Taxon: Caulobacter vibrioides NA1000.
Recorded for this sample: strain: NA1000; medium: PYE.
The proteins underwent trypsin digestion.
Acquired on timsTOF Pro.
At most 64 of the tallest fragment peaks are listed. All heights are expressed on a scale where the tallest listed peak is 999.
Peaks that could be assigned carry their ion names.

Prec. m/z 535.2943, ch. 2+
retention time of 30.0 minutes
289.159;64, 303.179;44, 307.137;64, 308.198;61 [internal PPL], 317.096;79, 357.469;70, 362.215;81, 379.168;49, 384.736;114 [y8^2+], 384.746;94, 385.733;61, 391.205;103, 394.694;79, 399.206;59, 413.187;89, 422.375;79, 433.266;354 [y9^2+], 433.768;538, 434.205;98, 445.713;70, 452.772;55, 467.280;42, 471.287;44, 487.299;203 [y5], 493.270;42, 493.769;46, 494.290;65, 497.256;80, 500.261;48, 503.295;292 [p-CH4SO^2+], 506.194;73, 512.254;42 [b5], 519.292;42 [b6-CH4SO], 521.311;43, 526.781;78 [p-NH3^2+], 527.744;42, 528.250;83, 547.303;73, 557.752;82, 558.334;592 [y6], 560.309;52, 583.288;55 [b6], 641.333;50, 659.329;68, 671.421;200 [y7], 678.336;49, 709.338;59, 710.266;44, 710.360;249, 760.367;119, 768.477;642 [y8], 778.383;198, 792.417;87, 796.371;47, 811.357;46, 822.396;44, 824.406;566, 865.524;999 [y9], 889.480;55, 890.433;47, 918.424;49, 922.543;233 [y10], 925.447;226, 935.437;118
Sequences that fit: {"M(ox)GPPLAGVVGR": "99%"}
Modifications: oxidation on M1 | Chemical formula: C46H80N14O13S | Theoretical neutral mass: 1068.5750 Da | Matched intensity: 45% | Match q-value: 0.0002 | Order not fixed by the main ion series: G7-R11